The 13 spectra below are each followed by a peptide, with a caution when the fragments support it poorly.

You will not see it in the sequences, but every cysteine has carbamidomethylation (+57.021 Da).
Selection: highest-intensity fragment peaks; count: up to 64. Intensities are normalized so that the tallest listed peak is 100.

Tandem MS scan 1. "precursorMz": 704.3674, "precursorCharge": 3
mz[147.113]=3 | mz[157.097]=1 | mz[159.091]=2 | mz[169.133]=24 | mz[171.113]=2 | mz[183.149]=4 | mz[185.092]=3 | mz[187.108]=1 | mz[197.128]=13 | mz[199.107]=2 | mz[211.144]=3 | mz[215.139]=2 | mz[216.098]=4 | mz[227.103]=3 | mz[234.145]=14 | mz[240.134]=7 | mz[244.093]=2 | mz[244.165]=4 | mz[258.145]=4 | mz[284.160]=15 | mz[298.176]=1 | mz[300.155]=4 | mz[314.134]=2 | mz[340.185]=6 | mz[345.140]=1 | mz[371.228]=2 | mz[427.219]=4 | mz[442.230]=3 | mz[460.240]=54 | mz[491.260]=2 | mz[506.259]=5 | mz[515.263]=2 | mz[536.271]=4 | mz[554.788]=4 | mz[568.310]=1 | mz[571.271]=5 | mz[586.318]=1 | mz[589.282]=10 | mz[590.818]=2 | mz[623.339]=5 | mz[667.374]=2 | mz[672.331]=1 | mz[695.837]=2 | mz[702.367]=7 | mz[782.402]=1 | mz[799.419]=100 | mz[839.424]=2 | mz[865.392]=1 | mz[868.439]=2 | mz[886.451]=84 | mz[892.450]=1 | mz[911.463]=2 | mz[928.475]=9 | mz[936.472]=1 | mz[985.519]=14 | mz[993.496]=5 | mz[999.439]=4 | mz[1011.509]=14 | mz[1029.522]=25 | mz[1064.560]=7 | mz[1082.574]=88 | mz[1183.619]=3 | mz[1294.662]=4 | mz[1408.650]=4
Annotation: y1 (147.11), internal-SP-CO (157.10), internal-PV-CO (169.13), internal-TP-CO (171.11), internal-PI-CO (183.15), internal-SP (185.09), internal-VS (187.11), internal-PV (197.13), internal-TP (199.11), internal-PI (211.14), internal-SQ (216.10), internal-EP (227.10), y2 (234.15), b2-H2O (240.13), internal-N[+0.9840]GA (244.09), b2 (258.15), internal-PVS (284.16), internal-TPV (298.18), internal-PES (314.13), internal-PIE (340.19), internal-N[+0.9840]GAT (345.14), b3 (371.23), internal-SPIE (427.22), y4-H2O (442.23), y4 (460.24), b10-H2O++ (506.26), b10++ (515.26), b11-H2O++ (554.79), b5-H2O (568.31), y5-H2O (571.27), b5 (586.32), y5 (589.28), internal-PVSPIE (623.34), b6-H2O (667.37), y6 (702.37), b7-H2O (782.40), y7 (799.42), b8-H2O (839.42), y8-H2O (868.44), y8 (886.45), b9 (928.48), y9 (985.52), b10-H2O (1011.51), b10 (1029.52), y10-H2O (1064.56), y10 (1082.57), y11 (1183.62), b13-H2O (1294.66)
Peptide candidates:
1. EKLSQVN[+0.9840]GATPVSPIEPESK: secure
Calculated mass: 2110.0794 Da
Protein: Myb-binding protein 1A (Mybbp1a, Q7TPV4)
Residues: 1268-1287
Residues whose order the peaks leave open: E1-K2, S4-Q5, V6-A9, P17-E18

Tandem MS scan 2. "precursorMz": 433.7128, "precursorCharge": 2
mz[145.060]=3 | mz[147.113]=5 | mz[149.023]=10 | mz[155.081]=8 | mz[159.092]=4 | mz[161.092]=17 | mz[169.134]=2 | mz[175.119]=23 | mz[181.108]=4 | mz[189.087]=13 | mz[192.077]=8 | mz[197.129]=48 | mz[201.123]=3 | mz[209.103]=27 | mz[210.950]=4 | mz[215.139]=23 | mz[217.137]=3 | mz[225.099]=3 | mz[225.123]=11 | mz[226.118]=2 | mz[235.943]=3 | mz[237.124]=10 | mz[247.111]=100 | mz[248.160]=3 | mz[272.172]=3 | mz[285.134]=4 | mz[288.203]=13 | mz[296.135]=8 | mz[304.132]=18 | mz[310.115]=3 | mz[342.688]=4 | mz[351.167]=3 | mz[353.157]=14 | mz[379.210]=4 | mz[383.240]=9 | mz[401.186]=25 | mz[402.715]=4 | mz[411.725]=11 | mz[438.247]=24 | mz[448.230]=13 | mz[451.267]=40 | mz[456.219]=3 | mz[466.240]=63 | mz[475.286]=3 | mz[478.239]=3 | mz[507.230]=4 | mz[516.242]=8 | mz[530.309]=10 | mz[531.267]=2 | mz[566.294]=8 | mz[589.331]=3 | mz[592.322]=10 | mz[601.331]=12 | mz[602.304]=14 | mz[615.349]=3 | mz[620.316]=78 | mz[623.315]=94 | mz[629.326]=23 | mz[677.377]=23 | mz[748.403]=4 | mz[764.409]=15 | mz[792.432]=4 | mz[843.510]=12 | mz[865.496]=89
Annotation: a2 (181.11), b2 (209.10), y2 (247.11), b3 (296.14), y3 (304.13), b4 (353.16), y4 (401.19), a5 (438.25), b5-H2O (448.23), b5 (466.24), a7 (592.32), b7-H2O (602.30), b7 (620.32)
Peptide candidates:
1. AHSGLPGPM: secure
Calculated mass: 865.4116 Da
Residues whose order the peaks leave open: A1-H2, P8-M9

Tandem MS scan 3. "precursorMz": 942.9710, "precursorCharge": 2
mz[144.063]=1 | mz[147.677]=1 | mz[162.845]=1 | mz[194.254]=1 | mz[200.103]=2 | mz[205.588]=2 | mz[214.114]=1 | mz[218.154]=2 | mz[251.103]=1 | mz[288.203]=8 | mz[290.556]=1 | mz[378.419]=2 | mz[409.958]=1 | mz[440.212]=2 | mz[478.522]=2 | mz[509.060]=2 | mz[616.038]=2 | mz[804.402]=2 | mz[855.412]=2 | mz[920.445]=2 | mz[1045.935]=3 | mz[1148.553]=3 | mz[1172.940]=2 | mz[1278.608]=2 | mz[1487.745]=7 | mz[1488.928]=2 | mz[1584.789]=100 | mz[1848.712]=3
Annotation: b2 (200.10), y2 (288.20), y7 (920.45), y9 (1148.55), y12 (1487.75), y13 (1584.79)
Peptide candidates:
1. QATPPIELDAVW[+31.9898]EDIR: outside chance

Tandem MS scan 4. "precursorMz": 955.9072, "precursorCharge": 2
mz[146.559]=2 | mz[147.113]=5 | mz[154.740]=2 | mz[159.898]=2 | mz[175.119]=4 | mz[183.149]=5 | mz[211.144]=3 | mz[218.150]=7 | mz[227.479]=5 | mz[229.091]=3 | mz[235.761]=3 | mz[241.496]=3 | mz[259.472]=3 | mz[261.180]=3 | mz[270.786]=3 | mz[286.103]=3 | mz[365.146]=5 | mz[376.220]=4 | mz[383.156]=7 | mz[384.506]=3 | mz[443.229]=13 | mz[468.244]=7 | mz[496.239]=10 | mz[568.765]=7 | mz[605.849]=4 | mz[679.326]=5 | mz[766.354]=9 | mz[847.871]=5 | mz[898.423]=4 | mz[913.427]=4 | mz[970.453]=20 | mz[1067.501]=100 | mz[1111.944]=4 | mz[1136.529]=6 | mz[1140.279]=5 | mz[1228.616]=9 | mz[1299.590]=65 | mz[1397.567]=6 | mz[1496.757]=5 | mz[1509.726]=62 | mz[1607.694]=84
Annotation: y1 (147.11), internal-PL-CO (183.15), internal-PL (211.14), y2 (218.15), b3-H2O (286.10), y4 (376.22), b4-H2O (383.16), b5-H2O (496.24), y12-H3PO4++ (568.77), y7 (679.33), y8 (766.35), y16++ (847.87), y9 (913.43), y10 (970.45), y11 (1067.50), y12-H3PO4 (1136.53), y13-H3PO4 (1299.59), y13 (1397.57), y15-H3PO4 (1509.73), y15 (1607.69)
Peptide candidates:
1. ESSPLYS[+79.9663]PGFSDSTSAAK: secure
Calculated mass: 1909.7983 Da
Protein: Microtubule-associated protein 1B (Map1b, P14873)
Residues: 1787-1804
Residues whose order the peaks leave open: E1-S2, P4-L5, Y6-S7, D12-T14, S15-A16

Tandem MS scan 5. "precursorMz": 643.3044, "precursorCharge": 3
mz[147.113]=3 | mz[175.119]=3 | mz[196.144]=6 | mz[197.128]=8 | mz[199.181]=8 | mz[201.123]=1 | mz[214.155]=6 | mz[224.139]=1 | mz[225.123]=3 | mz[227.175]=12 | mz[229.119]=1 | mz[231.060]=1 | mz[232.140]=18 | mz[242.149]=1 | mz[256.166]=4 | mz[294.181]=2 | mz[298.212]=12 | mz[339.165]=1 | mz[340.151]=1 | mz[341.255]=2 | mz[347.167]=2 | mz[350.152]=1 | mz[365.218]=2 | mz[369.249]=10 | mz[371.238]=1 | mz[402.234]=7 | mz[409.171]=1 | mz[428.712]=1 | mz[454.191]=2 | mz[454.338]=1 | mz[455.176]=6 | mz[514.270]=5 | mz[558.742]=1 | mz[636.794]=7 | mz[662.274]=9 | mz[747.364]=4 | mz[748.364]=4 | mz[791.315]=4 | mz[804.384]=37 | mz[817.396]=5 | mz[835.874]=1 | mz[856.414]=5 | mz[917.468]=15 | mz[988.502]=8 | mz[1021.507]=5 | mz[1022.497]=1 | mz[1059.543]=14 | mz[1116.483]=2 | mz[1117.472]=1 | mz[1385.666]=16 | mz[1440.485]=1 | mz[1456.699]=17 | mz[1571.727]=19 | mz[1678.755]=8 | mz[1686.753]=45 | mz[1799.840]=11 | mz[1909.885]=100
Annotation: y1 (175.12), a2 (214.16), b2-H2O (224.14), b2-NH3 (225.12), y2 (232.14), b2 (242.15), b3-H2O (339.17), b3-NH3 (340.15), y3 (347.17), b4-H2O (454.19), b4-NH3 (455.18), y10++ (558.74), y11++ (636.79), y6 (662.27), y7 (791.32), y10 (1116.48), y12 (1385.67), y13 (1456.70), y14 (1571.73), b15-H2O (1678.76), y15 (1686.75), y16 (1799.84)
Peptide candidates:
1. QLDDAIRPEVEGEEDGR: secure
Calculated mass: 1926.8919 Da
Protein: Aspartate--tRNA ligase, cytoplasmic (Dars1, Q922B2)
Residues: 155-171
Residues whose order the peaks leave open: P8-V10, G12-E14

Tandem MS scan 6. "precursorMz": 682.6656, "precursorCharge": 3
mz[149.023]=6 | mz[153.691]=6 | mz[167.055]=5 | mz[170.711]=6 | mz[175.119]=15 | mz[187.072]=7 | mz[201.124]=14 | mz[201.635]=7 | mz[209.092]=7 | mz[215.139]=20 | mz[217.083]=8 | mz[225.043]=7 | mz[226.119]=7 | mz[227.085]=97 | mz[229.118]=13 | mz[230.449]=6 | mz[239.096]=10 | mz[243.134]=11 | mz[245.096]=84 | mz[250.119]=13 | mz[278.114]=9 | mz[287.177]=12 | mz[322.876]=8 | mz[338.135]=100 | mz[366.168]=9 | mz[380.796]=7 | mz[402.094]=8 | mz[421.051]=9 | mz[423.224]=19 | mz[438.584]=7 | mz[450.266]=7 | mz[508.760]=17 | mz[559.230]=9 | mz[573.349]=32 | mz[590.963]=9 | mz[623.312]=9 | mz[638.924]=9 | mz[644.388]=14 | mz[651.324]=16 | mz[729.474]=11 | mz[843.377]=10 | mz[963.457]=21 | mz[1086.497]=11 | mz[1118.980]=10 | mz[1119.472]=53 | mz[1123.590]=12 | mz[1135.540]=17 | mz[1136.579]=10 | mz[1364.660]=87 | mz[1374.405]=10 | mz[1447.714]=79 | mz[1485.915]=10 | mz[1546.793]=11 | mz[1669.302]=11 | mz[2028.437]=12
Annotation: y1 (175.12), b2-H2O (209.09), y6++ (287.18), b3-H2O (338.14), y11++ (508.76), y6 (573.35), y14++ (623.31), y7 (644.39), b11 (1086.50), y16 (1447.71)
Peptide candidates:
1. EPELETTGTAGEGEAAAAGKR isolated at M+1: probable
Calculated mass: 2043.9709 Da
Protein: ATP-dependent RNA helicase DDX51 (Ddx51, Q6P9R1)
Residues: 46-66
Residues whose order the peaks leave open: E1-E5, G8-A10, E12-E14, A16-K20

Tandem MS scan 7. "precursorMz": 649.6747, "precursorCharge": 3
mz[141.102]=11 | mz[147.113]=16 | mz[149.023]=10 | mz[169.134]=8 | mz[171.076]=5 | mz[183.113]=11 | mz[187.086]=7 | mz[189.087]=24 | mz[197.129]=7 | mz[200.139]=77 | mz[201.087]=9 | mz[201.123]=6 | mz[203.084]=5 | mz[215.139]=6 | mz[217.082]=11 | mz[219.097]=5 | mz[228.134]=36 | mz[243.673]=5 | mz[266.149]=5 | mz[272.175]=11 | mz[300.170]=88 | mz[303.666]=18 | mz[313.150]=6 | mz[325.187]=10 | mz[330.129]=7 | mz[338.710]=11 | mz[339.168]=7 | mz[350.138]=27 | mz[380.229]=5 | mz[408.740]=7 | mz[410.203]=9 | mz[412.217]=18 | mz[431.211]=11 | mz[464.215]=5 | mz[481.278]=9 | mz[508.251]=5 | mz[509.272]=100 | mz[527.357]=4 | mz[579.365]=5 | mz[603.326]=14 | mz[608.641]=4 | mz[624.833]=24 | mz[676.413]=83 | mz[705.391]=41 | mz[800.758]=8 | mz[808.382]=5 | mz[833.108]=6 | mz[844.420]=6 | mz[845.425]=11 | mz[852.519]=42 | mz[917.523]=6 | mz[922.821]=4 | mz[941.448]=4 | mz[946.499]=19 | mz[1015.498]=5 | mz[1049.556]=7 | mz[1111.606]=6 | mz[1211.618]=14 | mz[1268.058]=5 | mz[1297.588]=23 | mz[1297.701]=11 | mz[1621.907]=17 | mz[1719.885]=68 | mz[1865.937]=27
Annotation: y1 (147.11), internal-VP-CO (169.13), internal-VT-H2O (183.11), internal-VP (197.13), a2 (200.14), internal-VT (201.12), b2 (228.13), internal-PSGA (313.15), b3 (325.19), y6++ (338.71), internal-PPSG (339.17), y7-H3PO4++ (380.23), y8-H3PO4++ (408.74), internal-PPSGA (410.20), internal-PSGAV (412.22), a5 (481.28), y9++ (508.25), b5 (509.27), y5 (579.37), y6 (676.41), y9-H3PO4 (917.52), y9 (1015.50), y11 (1211.62), y17-H3PO4 (1621.91), y17 (1719.89)
Peptide candidates:
1. NLPPSGAVPVTGT[+79.9663]PPHVVK: probable
Calculated mass: 1946.0027 Da
Protein: Ras GTPase-activating protein-binding protein 1 (G3bp1, P97855)
Residues: 256-274
Residues whose order the peaks leave open: N1-L2, P4-S5, G6-V8, P9-V10, T11-T13, P15-V18

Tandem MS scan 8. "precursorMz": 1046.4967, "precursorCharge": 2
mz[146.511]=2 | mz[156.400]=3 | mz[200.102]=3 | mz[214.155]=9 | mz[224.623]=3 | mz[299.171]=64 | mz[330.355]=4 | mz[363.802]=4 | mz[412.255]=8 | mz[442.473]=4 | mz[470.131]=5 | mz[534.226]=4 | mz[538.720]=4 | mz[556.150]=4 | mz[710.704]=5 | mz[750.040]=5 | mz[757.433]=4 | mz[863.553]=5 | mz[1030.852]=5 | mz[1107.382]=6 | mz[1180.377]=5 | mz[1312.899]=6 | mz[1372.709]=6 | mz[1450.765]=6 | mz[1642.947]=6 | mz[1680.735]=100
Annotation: -
Peptide candidates: unidentified

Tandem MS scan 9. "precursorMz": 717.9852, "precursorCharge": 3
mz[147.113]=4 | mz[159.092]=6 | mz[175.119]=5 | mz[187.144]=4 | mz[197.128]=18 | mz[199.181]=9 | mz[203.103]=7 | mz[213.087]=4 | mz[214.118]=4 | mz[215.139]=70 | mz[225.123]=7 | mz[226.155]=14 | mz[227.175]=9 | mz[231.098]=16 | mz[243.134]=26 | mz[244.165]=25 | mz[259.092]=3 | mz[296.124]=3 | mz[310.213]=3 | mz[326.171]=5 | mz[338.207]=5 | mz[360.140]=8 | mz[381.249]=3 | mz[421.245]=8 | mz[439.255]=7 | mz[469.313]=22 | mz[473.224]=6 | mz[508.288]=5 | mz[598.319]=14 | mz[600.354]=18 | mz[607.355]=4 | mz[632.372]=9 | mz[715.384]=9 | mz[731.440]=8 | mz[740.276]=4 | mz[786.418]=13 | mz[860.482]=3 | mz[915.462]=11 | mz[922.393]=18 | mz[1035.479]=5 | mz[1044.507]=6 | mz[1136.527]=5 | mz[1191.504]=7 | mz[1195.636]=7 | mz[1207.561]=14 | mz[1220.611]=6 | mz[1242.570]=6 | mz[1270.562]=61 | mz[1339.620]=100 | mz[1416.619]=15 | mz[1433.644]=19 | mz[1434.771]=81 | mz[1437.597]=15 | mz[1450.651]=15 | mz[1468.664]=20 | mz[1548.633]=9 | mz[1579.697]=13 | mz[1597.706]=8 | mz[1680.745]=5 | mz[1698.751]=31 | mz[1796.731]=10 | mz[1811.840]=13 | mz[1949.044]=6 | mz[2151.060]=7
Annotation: y1 (147.11), internal-II-CO (199.18), internal-TE-CO (203.10), internal-TE-H2O (213.09), a2 (215.14), b2-H2O (225.12), y2-H2O (226.16), internal-II (227.18), internal-TE (231.10), b2 (243.13), y2 (244.17), internal-EE (259.09), b3-H2O (338.21), internal-TEE (360.14), b4-H2O (439.26), y4 (469.31), internal-ITEE (473.22), y5 (600.35), y6 (715.38), y7 (786.42), y8 (915.46), y9 (1044.51), y11-H3PO4 (1242.57), y12-H3PO4 (1339.62), y12 (1437.60), y13-H3PO4 (1468.66), y13-H2O (1548.63), y14-H3PO4 (1597.71), y15-H3PO4 (1698.75), y15 (1796.73), y16-H3PO4 (1811.84)
Peptide candidates:
1. EIITEEPS[+79.9663]EEEADMPKPK: probable
Calculated mass: 2150.9330 Da
Protein: Nucleolar RNA helicase 2 (Ddx21, Q9JIK5)
Residues: 111-128
Residues whose order the peaks leave open: E1-I2, T4-E6, P7-E9, P15-K16

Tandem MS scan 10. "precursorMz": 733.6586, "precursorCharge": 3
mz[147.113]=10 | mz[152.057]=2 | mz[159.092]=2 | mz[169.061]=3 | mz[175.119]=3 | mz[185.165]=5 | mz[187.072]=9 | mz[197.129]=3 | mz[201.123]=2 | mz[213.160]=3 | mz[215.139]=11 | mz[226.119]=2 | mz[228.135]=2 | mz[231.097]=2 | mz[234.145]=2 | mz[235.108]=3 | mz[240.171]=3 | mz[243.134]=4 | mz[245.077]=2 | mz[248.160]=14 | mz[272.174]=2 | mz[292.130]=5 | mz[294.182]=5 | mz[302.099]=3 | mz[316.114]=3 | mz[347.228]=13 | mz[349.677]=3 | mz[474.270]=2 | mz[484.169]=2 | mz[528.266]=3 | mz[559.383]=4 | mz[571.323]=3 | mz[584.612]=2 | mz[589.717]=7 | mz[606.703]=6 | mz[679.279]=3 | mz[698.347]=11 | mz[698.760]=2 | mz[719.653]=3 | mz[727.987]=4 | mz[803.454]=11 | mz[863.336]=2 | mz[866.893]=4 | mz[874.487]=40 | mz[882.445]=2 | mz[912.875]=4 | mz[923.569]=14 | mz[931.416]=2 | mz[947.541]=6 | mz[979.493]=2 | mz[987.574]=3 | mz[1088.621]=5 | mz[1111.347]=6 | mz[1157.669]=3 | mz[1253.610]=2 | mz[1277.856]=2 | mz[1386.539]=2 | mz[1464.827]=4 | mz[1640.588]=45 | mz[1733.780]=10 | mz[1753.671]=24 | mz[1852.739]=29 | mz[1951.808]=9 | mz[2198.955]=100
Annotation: y1 (147.11), internal-GE-H2O (169.06), internal-LV-CO (185.17), internal-GE (187.07), internal-VT (201.12), internal-LV (213.16), y4-NH3++ (215.14), internal-ED (245.08), y2 (248.16), internal-GED (302.10), internal-AED (316.11), y3 (347.23), y5 (559.38), parent-NH3+++ (727.99), y7 (803.45), y8 (874.49), y9 (987.57), y10 (1088.62), b9 (1111.35), b14 (1640.59), b15 (1753.67), b16 (1852.74), b17 (1951.81), parent (2198.96)
Peptide candidates:
1. S[+79.9663]GEDEQQEQTIAEDLVVTK: favoured

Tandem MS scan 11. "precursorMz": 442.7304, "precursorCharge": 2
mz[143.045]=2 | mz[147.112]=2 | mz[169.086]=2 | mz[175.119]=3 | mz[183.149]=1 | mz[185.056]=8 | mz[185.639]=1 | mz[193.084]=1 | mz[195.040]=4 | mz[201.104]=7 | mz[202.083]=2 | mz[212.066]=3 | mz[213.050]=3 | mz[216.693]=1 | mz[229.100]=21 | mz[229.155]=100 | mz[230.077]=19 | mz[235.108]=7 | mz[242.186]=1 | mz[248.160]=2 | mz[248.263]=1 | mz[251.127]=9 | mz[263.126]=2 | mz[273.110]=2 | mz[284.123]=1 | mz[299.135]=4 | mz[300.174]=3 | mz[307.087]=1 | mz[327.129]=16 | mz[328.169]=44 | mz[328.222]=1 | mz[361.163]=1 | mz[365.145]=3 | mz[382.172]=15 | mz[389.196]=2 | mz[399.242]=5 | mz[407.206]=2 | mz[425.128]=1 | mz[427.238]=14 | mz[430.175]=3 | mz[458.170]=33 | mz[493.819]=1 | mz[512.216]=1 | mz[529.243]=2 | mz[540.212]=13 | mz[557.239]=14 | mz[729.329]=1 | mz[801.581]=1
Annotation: internal-PM-CO (201.10), a2 (202.08), b2-H2O (212.07), b2-NH3 (213.05), internal-PM (229.10), y2 (229.16), b2 (230.08), a3 (299.14), b3 (327.13), internal-PMV (328.17), y3 (328.22), internal-PMVV (427.24), a4 (430.18), b4 (458.17), a5 (529.24), b5-NH3 (540.21), b5 (557.24)
Peptide candidates:
1. DNPMVVPL: probable
Calculated mass: 883.4473 Da
Protein: Valine--tRNA ligase (Vars1, Q9Z1Q9)
Residues: 654-661
Residues whose order the peaks leave open: D1-N2, P7-L8

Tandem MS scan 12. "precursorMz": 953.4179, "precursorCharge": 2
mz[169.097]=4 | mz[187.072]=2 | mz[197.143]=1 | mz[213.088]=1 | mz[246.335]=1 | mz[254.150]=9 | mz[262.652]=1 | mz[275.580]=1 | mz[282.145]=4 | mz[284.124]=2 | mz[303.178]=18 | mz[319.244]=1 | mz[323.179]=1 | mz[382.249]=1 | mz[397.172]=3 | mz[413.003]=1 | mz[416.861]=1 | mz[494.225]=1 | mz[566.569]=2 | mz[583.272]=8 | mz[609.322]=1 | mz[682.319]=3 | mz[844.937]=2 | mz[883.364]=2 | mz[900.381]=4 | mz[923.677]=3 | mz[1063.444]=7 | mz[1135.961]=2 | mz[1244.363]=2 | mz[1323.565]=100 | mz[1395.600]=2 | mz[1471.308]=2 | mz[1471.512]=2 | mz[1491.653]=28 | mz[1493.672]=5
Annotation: internal-PA (169.10), b2 (187.07), internal-DP (213.09), b3-H2O (282.15), internal-DPA (284.12), y2 (303.18), b4-H2O (397.17), b5-H2O (494.23), b6 (583.27), y5 (682.32), y6-NH3 (883.36), y6 (900.38), y7 (1063.44), y9 (1323.57), y11 (1491.65)
Peptide candidates:
1. EGIDPAPYYW[+31.9898]YTDQR: probable
Calculated mass: 1904.8217 Da
Protein: Asparagine--tRNA ligase, cytoplasmic (Nars1, Q8BP47)
Residues: 503-517
Residues whose order the peaks leave open: E1-G2, I3-D4, P5-A6, P7-Y8, Y11-D13, Q14-R15

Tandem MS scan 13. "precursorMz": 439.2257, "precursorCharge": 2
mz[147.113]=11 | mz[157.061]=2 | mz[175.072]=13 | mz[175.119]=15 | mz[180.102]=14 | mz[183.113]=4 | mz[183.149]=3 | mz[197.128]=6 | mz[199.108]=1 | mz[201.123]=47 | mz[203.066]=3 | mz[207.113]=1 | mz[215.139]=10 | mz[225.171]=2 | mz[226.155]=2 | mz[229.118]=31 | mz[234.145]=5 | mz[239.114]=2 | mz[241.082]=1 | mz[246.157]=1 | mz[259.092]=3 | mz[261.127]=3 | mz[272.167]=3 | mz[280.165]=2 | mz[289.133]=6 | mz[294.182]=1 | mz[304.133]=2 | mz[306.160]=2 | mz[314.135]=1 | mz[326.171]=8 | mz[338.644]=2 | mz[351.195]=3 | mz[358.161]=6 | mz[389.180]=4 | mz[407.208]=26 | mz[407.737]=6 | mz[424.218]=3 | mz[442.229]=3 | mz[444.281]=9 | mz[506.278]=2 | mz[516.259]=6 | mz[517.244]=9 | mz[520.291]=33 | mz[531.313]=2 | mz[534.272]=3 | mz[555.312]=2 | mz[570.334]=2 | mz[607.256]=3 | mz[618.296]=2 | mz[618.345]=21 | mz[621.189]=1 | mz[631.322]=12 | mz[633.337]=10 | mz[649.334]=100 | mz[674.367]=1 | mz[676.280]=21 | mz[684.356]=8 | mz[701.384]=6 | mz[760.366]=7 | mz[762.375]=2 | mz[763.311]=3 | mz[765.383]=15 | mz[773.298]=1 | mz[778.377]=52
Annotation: y1 (175.12), internal-IT-H2O (197.13), a2 (201.12), internal-IT (215.14), b2 (229.12), internal-EE-H2O (241.08), internal-EE (259.09), y2-NH3 (289.13), y2 (306.16), b3 (358.16), y3 (407.21), y4 (520.29), y5-H2O (631.32), y5 (649.33), y6-H2O (760.37), y6 (778.38)
Peptide candidates:
1. VEEITMR: secure
Calculated mass: 876.4375 Da
Protein: Double-strand-break repair protein rad21 homolog (Rad21, Q61550)
Residues: 140-146
Residues whose order the peaks leave open: none

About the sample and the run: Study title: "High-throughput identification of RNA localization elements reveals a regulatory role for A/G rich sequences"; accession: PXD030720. Sample species: Mus musculus. The study identifies RNA sequence elements in mouse 3′ UTRs that direct transcripts to neurites, using a massively parallel reporter assay in neuronal cell lines. Proteins binding the identified localization elements were found by pull-down with desthiobiotinylated RNA probes from lysates of differentiated CAD or N2a cells, followed by LC-MS/MS. The digest was prepared with trypsin. These spectra were measured on Q Exactive HF. Fragment peaks have been charge-reduced to 1+ wherever their charge could be determined.